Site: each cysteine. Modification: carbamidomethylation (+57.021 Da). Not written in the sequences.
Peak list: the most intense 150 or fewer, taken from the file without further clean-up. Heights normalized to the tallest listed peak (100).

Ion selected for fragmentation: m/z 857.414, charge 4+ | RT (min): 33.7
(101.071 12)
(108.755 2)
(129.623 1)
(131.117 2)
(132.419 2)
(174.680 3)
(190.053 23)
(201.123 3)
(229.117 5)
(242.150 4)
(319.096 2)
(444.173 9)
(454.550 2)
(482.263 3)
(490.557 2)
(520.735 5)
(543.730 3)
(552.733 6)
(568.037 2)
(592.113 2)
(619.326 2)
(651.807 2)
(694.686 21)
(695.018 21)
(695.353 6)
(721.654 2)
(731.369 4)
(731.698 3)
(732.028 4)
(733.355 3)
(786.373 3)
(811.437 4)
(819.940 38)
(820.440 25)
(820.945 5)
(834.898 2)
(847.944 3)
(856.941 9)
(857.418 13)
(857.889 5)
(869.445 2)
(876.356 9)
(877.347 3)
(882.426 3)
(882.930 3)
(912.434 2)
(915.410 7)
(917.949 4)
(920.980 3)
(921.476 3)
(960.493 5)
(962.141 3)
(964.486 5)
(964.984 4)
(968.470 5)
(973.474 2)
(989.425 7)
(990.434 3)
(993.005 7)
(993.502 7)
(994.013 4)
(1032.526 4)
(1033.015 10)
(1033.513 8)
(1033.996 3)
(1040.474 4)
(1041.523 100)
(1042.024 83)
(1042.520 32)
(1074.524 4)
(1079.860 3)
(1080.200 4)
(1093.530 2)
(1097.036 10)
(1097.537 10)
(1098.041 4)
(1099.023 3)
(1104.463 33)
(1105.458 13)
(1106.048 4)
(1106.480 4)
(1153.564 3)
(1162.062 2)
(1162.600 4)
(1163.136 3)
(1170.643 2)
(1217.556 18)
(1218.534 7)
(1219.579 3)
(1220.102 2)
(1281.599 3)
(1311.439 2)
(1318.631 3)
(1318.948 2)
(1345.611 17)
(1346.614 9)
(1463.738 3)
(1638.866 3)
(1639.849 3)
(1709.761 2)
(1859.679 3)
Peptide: [Acetyl]-M[Oxidation]ESARENIDLQPGSSDPRSQPINLNHYATK - 0.99
PTMs: acetylation on the N-terminus and oxidation on M1; Molecular formula: C143H228N44O52S; Calculated mass: 3425.6270 Da; Bonds covered: 16 of 29; Stretches of unproven order: S3-N7, S15-D16, P17-Q20, P21-I22, N23-L24, Y27-K30
Peak assignments: 482.263 (y4), 619.326 (y5 +H), 733.355 (y6 +N), 960.493 (y8 +NL), 1170.643 (y10 +PI), 1638.866 (y14), 819.940 (y14²⁺), 920.980 (y16²⁺ +SD), 964.486 (y17²⁺ +S), 993.005 (y18²⁺ +G), 1041.523 (y19²⁺ +P), 694.686 (y19³⁺), 1079.860 (y29³⁺), 190.053 (b1 +[Acetyl]-M[Oxidation]), 319.096 (b2 +E), 876.356 (b7), 989.425 (b8 +I), 1104.463 (b9 +D), 552.733 (b9²⁺), 1217.556 (b10 +L), 1345.611 (b11 +Q), 811.437 (y14-NH3²⁺), 1032.526 (y19-H2O²⁺), 1033.015 (y19-NH3²⁺), 1097.036 (y20-NH3²⁺), 1153.564 (y21-NH3²⁺), 543.730 (b9-H2O²⁺), 857.418 (precursor⁴⁺), 201.123 (internal-ID-CO), 229.117 (internal-ID), 242.150 (internal-LQ), 444.173 (internal-PGSSD), 101.071 (Q immonium), 695.018 (y19³⁺ M+1), 695.353 (y19³⁺ M+2), 820.440 (y14²⁺ M+1), 820.945 (y14²⁺ M+2), 921.476 (y16²⁺ M+1), 964.984 (y17²⁺ M+1), 990.434 (b8 M+1), 993.502 (y18²⁺ M+1), 1033.513 (y19-NH3²⁺ M+1), 1042.024 (y19²⁺ M+1), 1042.520 (y19²⁺ M+2), 1080.200 (y29³⁺ M+1), 1097.537 (y20-NH3²⁺ M+1), 1098.041 (y20-NH3²⁺ M+2), 1105.458 (b9 M+1), 1346.614 (b11 M+1)

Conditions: The sample comes from Homo sapiens. Protease for the digest: trypsin. Fragmentation = HCD.